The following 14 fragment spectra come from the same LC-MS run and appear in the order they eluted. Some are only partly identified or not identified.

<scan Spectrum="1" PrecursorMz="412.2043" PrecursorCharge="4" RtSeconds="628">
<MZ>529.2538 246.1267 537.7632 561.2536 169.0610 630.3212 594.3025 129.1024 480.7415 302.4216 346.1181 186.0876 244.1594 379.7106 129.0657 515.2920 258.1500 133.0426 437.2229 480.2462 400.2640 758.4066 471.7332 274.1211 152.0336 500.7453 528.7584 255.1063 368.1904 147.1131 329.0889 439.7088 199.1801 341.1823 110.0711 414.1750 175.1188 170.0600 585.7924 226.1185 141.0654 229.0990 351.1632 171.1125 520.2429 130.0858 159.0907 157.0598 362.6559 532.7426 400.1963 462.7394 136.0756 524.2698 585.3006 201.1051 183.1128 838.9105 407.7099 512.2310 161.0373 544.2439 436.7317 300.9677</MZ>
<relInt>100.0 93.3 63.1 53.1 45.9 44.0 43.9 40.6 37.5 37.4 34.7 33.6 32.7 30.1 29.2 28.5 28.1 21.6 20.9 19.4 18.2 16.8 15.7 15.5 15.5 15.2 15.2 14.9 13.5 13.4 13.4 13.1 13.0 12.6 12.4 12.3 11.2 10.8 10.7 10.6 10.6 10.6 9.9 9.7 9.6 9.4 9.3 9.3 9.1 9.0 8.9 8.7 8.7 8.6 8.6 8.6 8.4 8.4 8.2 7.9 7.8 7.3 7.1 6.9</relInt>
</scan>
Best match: GQC[Carbamidomethyl]IINSN[Deamidated]KDDRPK [65%]; or GQC[Carbamidomethyl]IIN[Deamidated]SNKDDRPK [30%]
The peaks do not settle the modification site.
Precursor neutral mass: 1644.788 Da
Fragment assignments, taking the likeliest candidate:
529.2538 → y9-NH3++
246.1267 → int C[Carbamidomethyl]I-CO
537.7632 → y9++
169.0610 → b2-NH3
630.3212 → y5
594.3025 → y10++
129.1024 → y1-H2O
480.7415 → y8++
346.1181 → b3
186.0876 → b2
379.7106 → y6++
515.2920 → y4
258.1500 → y4++
133.0426 → imm. C(cam)
437.2229 → y7++
400.2640 → y3
758.4066 → y6
471.7332 → y8-H2O++
274.1211 → int C[Carbamidomethyl]I
528.7584 → y9-H2O++
147.1131 → y1
329.0889 → b3-NH3
585.7924 → y10-NH3++
130.0858 → y1-NH3
585.3006 → y10-H2O++

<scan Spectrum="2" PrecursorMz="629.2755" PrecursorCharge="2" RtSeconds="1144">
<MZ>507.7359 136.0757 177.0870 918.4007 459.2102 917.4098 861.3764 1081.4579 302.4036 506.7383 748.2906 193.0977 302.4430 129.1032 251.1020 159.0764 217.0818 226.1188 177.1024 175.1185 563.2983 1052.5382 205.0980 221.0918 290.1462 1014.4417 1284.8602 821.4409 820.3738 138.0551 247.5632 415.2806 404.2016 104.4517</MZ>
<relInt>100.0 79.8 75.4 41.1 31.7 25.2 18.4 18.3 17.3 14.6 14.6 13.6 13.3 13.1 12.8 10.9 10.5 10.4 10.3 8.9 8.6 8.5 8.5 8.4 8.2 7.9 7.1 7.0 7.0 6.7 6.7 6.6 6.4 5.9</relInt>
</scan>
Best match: KEDSC[Carbamidomethyl]QLGYSA [90%]
Precursor neutral mass: 1256.536 Da
Fragment assignments:
136.0757 → imm. Y
177.0870 → y2
918.4007 → b8
861.3764 → b7
1081.4579 → b9
748.2906 → b6
193.0977 → int GY-CO
251.1020 → int YS
159.0764 → y2-H2O
221.0918 → int GY

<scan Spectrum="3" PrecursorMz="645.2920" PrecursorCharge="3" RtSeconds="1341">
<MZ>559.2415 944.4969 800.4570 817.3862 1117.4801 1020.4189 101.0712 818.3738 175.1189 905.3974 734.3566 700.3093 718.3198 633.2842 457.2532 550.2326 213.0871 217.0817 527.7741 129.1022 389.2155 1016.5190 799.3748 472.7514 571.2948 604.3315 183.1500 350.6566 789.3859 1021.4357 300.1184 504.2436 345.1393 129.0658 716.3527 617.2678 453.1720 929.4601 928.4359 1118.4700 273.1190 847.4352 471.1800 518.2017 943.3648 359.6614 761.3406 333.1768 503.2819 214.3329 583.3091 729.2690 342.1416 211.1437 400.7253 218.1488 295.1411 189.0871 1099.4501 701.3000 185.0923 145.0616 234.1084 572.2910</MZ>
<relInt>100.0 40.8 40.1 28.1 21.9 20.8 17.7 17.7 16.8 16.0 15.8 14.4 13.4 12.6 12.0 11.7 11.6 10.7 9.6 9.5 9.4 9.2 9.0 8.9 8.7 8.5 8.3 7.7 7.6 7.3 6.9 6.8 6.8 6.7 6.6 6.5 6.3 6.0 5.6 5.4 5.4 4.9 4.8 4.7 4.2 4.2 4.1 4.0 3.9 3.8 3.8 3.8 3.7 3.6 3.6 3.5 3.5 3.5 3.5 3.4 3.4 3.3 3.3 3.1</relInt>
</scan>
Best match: KDNC[Carbamidomethyl]VTVPN[Deamidated]SGQEDVDR [40%]; or another sequence or form [60%]
Precursor neutral mass: 1932.854 Da
Fragment assignments:
559.2415 → y10++
817.3862 → b7
1117.4801 → y10
1020.4189 → y9
101.0712 → imm. Q
818.3738 → y7
175.1189 → y1
905.3974 → y8
700.3093 → b6-H2O
718.3198 → b6
633.2842 → y5
550.2326 → b10-NH3++
213.0871 → int PN[Deamidated]
389.2155 → y3
799.3748 → b7-H2O
350.6566 → b6-H2O++
300.1184 → int PN[Deamidated]S
504.2436 → y4
617.2678 → b5
273.1190 → y2-NH3
518.2017 → b4
359.6614 → b6++
761.3406 → y6
1099.4501 → y10-H2O
701.3000 → b6-NH3
185.0923 → int PN[Deamidated]-CO
145.0616 → int SG

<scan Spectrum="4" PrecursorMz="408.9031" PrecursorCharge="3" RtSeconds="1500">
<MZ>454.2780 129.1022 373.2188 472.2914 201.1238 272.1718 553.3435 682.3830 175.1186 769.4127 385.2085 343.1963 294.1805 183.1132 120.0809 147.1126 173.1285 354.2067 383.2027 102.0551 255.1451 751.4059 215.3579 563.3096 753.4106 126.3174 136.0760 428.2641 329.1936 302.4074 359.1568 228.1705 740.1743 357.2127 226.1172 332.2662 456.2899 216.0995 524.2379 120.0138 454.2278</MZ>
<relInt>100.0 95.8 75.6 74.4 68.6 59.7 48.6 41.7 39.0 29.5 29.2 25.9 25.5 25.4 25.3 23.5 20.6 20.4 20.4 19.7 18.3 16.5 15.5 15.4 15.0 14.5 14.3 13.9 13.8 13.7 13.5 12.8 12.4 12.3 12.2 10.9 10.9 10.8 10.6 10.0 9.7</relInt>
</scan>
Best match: VKDISE[Dehydrated]VVTPR [25%]; or VKDIS[Dehydrated]EVVTPR [10%]; or VKDISEVVT[Dehydrated]PR [5%]; or another sequence or form [60%]
The peaks do not settle the modification site.
Precursor neutral mass: 1223.687 Da
Fragment assignments, taking the likeliest candidate:
454.2780 → y4-H2O
373.2188 → y3
472.2914 → y4
201.1238 → int IS
272.1718 → y2
553.3435 → y5-H2O
682.3830 → y6
175.1186 → y1
769.4127 → y7
385.2085 → y7++
343.1963 → b3
183.1132 → int IS-H2O
173.1285 → int IS-CO
255.1451 → y2-NH3
751.4059 → y7-H2O
563.3096 → y10++
753.4106 → b7
228.1705 → b2
357.2127 → int KDI
456.2899 → b4

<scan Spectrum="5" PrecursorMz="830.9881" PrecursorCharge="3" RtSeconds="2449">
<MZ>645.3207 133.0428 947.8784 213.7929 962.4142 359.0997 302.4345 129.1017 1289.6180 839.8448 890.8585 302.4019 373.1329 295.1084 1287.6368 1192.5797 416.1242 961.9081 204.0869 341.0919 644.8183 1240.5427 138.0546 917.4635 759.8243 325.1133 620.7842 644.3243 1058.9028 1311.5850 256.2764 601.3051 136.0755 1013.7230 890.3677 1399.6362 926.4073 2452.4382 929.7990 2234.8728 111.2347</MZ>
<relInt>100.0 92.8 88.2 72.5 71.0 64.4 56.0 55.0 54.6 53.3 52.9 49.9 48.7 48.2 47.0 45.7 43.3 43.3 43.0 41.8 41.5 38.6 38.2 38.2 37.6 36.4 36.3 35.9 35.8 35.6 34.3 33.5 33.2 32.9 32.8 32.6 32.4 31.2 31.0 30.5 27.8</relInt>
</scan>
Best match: ESC[Carbamidomethyl]GYDTC[Carbamidomethyl]YDWEK[Carbamidomethyl]C[Carbamidomethyl]SASTSK [35%]; or another sequence or form [65%]
Precursor neutral mass: 2489.942 Da
Fragment assignments:
133.0428 → imm. C(cam)
947.8784 → y15++
359.0997 → b3-H2O
129.1017 → y1-H2O
839.8448 → y13++
416.1242 → b4-H2O
1240.5427 → y10
759.8243 → y12++
620.7842 → y10++
136.0755 → imm. Y
890.3677 → y14++

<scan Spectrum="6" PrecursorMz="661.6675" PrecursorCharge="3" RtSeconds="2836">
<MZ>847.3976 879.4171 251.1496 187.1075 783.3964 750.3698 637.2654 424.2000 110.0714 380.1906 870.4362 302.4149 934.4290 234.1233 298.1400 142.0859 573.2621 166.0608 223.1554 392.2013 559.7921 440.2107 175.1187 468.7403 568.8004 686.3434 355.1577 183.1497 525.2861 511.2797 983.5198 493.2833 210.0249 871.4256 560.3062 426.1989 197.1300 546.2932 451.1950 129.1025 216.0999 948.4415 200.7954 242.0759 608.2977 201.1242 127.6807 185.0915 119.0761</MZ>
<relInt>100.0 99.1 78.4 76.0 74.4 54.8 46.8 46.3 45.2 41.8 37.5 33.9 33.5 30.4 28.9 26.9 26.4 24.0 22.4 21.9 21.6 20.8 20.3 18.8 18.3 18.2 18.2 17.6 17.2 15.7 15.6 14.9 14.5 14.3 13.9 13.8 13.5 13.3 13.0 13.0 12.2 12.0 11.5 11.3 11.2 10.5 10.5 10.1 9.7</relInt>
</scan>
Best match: LHELQEK[Carboxymethyl]LSPLGEEM[Oxidation]R [75%]; or another sequence or form [25%]
Precursor neutral mass: 1981.981 Da
Fragment assignments:
847.3976 → y7
251.1496 → b2
783.3964 → y7-CH4SO
750.3698 → b6
637.2654 → y5
424.2000 → y7++
110.0714 → imm. H
380.1906 → b3
870.4362 → y8-CH4SO
934.4290 → y8
573.2621 → y5-CH4SO
223.1554 → a2
392.2013 → y7-CH4SO++
559.7921 → b9-H2O++
175.1187 → y1
468.7403 → b7++
568.8004 → b9++
686.3434 → y6-CH4SO
525.2861 → b8++
983.5198 → y9-CH4SO
493.2833 → b4
451.1950 → y3
608.2977 → y10-H2O++
201.1242 → int LS
185.0915 → int SP

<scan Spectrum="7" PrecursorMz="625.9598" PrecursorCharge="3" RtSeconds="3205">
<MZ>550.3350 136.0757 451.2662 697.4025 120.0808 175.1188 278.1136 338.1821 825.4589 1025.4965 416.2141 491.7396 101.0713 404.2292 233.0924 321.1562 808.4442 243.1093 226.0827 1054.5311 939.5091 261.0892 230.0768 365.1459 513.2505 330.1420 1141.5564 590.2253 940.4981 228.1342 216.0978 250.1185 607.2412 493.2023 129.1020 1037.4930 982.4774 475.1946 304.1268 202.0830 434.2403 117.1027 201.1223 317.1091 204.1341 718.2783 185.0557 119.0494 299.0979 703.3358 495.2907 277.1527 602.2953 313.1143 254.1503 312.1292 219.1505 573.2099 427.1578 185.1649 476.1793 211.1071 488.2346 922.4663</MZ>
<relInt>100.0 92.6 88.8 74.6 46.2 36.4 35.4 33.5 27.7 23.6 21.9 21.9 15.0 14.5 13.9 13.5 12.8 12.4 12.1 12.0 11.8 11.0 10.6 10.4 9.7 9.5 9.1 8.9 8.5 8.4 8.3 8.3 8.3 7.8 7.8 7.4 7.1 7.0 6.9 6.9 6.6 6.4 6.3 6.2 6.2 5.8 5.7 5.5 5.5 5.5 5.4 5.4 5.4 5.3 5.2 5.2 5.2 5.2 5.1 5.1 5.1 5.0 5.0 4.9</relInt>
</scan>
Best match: YNSQNQSN[Deamidated]NQFVLYR [65%]; or YNSQNQSNN[Deamidated]QFVLYR [25%]
The peaks do not settle the modification site.
Precursor neutral mass: 1874.858 Da
Fragment assignments, taking the likeliest candidate:
550.3350 → y4
136.0757 → imm. Y
451.2662 → y3
697.4025 → y5
120.0808 → imm. F
175.1188 → y1
278.1136 → b2
338.1821 → y2
825.4589 → y6
101.0713 → imm. Q
321.1562 → y2-NH3
243.1093 → int QN
1054.5311 → y8
939.5091 → y7
261.0892 → b2-NH3
230.0768 → int N[Deamidated]N
365.1459 → b3
330.1420 → int NSQ
1141.5564 → y9
590.2253 → b5-NH3
216.0978 → int SQ
250.1185 → a2
607.2412 → b5
493.2023 → b4
475.1946 → b4-H2O
202.0830 → int NS
434.2403 → y3-NH3
317.1091 → int SN[Deamidated]N
718.2783 → b6-NH3
299.0979 → int SN[Deamidated]N-H2O
277.1527 → int LY
312.1292 → int NSQ-H2O
476.1793 → b4-NH3

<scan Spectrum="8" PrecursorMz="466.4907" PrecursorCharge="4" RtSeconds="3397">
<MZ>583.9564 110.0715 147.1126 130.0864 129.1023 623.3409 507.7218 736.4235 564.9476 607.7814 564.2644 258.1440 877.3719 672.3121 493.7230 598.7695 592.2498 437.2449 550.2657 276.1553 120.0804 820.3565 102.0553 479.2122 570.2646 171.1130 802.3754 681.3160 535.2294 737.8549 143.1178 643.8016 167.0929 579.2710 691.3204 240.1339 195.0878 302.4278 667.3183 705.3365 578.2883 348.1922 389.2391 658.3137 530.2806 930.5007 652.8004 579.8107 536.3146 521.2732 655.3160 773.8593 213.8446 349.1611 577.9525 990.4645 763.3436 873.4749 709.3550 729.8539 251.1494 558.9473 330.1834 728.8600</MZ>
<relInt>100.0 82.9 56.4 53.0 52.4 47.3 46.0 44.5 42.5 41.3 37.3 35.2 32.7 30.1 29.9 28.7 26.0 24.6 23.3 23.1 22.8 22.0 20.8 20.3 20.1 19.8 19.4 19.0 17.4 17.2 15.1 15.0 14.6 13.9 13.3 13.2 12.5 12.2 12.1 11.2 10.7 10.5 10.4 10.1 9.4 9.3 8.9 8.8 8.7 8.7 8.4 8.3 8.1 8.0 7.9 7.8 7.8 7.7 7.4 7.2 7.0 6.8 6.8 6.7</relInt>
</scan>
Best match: LGPH[Carbamidomethyl]AGDVEGHLSFLEK [40%]; or [Carbamidomethyl]-LGPHAGDVEGHLSFLEK [20%]; or LGPHAGD[Carbamidomethyl]VEGHLSFLEK [10%]; or another sequence or form [30%]
The peaks do not settle the modification site.
Precursor neutral mass: 1861.934 Da
Fragment assignments, taking the likeliest candidate:
583.9564 → y16+++
110.0715 → imm. H
147.1126 → y1
130.0864 → y1-NH3
129.1023 → y1-H2O
623.3409 → y5
736.4235 → y6
564.9476 → y15+++
564.2644 → b11++
258.1440 → y2-H2O
437.2449 → y7++
276.1553 → y2
120.0804 → imm. F
102.0553 → imm. E
171.1130 → b2
535.2294 → int PH[Carbamidomethyl]AGD
737.8549 → b14++
143.1178 → a2
167.0929 → int GH-CO
195.0878 → int GH
705.3365 → b7
348.1922 → int LSF
389.2391 → y3
530.2806 → y9++
930.5007 → y8
579.8107 → y10++
521.2732 → y9-H2O++
655.3160 → b13-H2O++
349.1611 → int GPH[Carbamidomethyl]
990.4645 → b10
873.4749 → y7
251.1494 → int HL
330.1834 → int LSF-H2O

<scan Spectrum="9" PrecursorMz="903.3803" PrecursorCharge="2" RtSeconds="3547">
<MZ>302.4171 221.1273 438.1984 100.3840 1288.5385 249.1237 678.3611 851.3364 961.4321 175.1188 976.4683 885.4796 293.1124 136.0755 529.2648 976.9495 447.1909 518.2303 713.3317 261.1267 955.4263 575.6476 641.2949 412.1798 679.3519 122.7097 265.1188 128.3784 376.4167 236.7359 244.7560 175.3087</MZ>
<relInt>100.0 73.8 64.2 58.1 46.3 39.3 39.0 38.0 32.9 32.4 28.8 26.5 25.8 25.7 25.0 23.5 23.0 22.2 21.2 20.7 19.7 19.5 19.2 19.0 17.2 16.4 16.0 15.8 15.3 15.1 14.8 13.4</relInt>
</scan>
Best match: M[Oxidation]LADAPPQDPSC[Carbamidomethyl]C[Carbamidomethyl]SGAL [80%]; or another sequence or form [20%]
Precursor neutral mass: 1804.746 Da
Fragment assignments:
1288.5385 → y12
851.3364 → y8
447.1909 → b4
518.2303 → b5
261.1267 → b2
955.4263 → b9

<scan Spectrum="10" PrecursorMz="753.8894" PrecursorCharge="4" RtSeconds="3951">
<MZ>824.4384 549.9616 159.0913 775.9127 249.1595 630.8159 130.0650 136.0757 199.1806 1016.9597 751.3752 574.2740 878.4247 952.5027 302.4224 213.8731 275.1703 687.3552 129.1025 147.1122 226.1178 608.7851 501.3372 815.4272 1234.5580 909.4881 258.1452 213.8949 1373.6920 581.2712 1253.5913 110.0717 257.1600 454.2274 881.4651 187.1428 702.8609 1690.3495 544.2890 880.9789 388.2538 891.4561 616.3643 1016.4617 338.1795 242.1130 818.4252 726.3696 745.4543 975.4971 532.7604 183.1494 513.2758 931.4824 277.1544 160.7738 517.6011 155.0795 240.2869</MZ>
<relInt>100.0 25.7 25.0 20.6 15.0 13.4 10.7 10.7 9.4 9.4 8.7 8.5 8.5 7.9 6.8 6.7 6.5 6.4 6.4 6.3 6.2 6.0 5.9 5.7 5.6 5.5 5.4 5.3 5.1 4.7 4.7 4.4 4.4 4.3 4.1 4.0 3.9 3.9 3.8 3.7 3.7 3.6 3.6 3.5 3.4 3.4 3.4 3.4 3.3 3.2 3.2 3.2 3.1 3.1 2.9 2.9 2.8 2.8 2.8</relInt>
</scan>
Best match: YLDKTEQWSTLPPETK[Carbamidomethyl]DHAVDLIQK [20%]; or YLDKTEQWSTLPPETKDH[Carbamidomethyl]AVDLIQK [15%]; or another sequence or form [65%]
The peaks do not settle the modification site.
Precursor neutral mass: 3011.528 Da
Fragment assignments, taking the likeliest candidate:
824.4384 → y14++
549.9616 → y14+++
159.0913 → imm. W
775.9127 → y13++
249.1595 → a2
136.0757 → imm. Y
878.4247 → b7
275.1703 → y2
129.1025 → y1-H2O
147.1122 → y1
501.3372 → y4
815.4272 → y14-H2O++
1234.5580 → b10-H2O
258.1452 → y2-NH3
110.0717 → imm. H
257.1600 → y2-H2O
880.9789 → y15++
388.2538 → y3
616.3643 → y5
532.7604 → b8++
277.1544 → b2

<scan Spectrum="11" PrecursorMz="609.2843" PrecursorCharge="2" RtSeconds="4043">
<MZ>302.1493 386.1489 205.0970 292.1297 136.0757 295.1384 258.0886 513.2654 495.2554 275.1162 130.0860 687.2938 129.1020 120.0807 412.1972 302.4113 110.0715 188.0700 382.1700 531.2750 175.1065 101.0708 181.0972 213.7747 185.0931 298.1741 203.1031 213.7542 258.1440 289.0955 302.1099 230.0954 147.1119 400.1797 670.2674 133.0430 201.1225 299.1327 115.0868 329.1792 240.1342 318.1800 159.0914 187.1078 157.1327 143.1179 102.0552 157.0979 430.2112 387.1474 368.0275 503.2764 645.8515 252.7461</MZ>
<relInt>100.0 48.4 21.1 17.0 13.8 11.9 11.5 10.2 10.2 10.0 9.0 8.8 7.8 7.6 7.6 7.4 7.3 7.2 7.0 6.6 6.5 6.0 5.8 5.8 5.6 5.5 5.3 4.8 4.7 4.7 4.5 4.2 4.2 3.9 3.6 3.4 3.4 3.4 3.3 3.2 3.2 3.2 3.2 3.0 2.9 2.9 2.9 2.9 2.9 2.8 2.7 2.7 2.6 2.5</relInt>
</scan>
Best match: TTLSGAPC[Carbamidomethyl]QPW [99%]
Precursor neutral mass: 1216.554 Da
Fragment assignments:
302.1493 → y2
386.1489 → int PC[Carbamidomethyl]Q
205.0970 → y1
513.2654 → b6-H2O
687.2938 → y5
412.1972 → y3-H2O
531.2750 → b6
175.1065 → a2
101.0708 → imm. Q
185.0931 → b2-H2O
298.1741 → b3-H2O
203.1031 → b2
258.1440 → int LSG
670.2674 → y5-NH3
133.0430 → imm. C(cam)
240.1342 → int LSG-H2O
159.0914 → imm. W
430.2112 → y3

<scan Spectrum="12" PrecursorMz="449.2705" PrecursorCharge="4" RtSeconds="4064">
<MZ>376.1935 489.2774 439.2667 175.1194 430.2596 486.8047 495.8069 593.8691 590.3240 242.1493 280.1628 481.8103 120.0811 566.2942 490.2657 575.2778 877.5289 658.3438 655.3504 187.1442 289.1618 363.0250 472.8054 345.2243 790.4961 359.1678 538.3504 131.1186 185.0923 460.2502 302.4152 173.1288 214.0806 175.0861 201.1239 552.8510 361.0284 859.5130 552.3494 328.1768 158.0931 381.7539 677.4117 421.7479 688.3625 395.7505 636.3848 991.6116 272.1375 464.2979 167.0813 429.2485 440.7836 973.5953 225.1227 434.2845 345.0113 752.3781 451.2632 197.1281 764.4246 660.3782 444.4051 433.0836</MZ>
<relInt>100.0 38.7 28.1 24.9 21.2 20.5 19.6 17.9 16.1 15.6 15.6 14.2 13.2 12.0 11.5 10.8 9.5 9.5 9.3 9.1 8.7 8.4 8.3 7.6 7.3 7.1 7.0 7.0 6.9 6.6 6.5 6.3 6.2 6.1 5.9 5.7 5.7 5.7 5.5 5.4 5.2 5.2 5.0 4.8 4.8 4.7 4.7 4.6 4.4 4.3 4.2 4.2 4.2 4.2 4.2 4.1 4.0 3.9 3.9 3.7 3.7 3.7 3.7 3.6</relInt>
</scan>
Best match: LQLK[Carbamidomethyl]HLSLLTTLSNR [45%]; or LQLKH[Carbamidomethyl]LSLLTTLSNR [30%]; or another sequence or form [25%]
The peaks do not settle the modification site.
Precursor neutral mass: 1793.053 Da
Fragment assignments, taking the likeliest candidate:
376.1935 → y3
489.2774 → y4
439.2667 → b7++
175.1194 → y1
430.2596 → b7-H2O++
486.8047 → b8-H2O++
495.8069 → b8++
593.8691 → b10-H2O++
590.3240 → y5
242.1493 → b2
877.5289 → b7
289.1618 → y2
790.4961 → b6
359.1678 → y3-NH3
173.1288 → int LS-CO
201.1239 → int LS
552.8510 → b9++ 13C
859.5130 → b7-H2O
552.3494 → b9++
158.0931 → y1-NH3
677.4117 → b5
395.7505 → b6++
272.1375 → y2-NH3
973.5953 → b8-NH3
225.1227 → b2-NH3
451.2632 → int HLSL
660.3782 → b5-NH3

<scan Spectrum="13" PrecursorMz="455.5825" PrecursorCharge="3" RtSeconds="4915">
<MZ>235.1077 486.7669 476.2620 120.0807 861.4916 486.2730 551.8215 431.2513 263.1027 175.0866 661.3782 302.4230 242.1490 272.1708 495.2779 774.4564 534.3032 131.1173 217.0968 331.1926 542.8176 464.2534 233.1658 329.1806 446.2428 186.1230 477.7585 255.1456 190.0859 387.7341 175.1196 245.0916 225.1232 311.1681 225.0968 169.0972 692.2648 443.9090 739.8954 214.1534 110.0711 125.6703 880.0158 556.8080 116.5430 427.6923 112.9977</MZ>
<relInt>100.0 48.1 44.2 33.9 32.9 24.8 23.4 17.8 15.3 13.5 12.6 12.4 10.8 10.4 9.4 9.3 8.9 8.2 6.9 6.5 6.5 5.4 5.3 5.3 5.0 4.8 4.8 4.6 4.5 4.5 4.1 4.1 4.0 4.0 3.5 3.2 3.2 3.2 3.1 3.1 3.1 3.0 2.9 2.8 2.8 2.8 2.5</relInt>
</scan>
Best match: DFLQSLK[Carbamidomethyl]GFPR [75%]; or another sequence or form [25%]
Precursor neutral mass: 1363.726 Da
Fragment assignments:
235.1077 → a2
486.7669 → y8-NH3++
476.2620 → y4
120.0807 → imm. F
861.4916 → y7
486.2730 → y8-H2O++
551.8215 → y9++
431.2513 → y7++
263.1027 → b2
661.3782 → y5
242.1490 → int LQ
272.1708 → y2
495.2779 → y8++
774.4564 → y6
331.1926 → y5++
542.8176 → y9-H2O++
329.1806 → int LQS
255.1456 → y2-NH3
387.7341 → y6++
175.1196 → y1
245.0916 → b2-H2O
214.1534 → int LQ-CO

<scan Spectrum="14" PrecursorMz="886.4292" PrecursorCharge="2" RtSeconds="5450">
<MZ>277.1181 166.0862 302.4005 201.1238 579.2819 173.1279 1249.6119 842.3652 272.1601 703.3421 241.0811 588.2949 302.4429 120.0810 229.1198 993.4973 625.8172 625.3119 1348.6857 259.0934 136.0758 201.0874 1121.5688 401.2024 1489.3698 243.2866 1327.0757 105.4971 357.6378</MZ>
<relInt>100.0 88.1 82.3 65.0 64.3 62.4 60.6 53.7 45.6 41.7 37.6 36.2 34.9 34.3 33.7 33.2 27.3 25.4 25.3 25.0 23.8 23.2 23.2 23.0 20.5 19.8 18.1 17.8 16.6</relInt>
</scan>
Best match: SLAELGGHLDQQVEEF [99%]
Precursor neutral mass: 1770.844 Da
Fragment assignments:
277.1181 → y2-H2O
166.0862 → y1
201.1238 → b2
173.1279 → a2
1249.6119 → b12
272.1601 → b3
241.0811 → int EE-H2O
120.0810 → imm. F
229.1198 → int LD
993.4973 → b10
625.8172 → b12++ 13C
625.3119 → b12++
1348.6857 → b13
259.0934 → int EE
201.0874 → int AE
401.2024 → b4

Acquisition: Species: Homo sapiens. Hyaluronidase treatment, MARS Hu7 depletion, reduction/alkylation, ethanol precipitation, trypsin digestion, 30 kDa filter and C18 cleanup, iRT spike-in; EASY-nLC 1000 nano C18 125 min gradient on Q Exactive HF-X, DIA and DDA. Recorded for this sample: material: synovial fluid; clinical group: knee osteoarthritis. Digestion enzyme: trypsin. Instrument = Q Exactive HF-X; fragmentation = HCD.